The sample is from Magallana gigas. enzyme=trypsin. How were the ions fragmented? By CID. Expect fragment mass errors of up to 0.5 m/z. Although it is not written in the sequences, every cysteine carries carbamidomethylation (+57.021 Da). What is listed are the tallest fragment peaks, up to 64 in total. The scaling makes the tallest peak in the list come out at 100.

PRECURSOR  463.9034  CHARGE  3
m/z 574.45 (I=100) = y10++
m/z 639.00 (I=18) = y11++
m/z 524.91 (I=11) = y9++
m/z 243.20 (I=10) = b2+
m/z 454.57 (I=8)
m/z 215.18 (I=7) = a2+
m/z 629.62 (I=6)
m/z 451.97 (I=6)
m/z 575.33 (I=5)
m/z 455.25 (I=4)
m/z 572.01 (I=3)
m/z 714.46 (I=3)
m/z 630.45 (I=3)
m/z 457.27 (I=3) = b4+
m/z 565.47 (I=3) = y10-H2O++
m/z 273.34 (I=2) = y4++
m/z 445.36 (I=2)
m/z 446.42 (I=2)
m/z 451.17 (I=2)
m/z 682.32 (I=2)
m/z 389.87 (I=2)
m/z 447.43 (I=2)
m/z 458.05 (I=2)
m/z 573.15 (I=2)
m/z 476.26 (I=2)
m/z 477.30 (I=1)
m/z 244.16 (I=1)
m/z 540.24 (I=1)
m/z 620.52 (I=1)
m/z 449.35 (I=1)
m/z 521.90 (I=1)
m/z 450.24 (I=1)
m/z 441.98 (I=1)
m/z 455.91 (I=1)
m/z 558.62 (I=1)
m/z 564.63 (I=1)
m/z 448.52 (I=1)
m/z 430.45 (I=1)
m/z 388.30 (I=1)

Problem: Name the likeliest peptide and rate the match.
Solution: IEVDTATDDRVR [99%]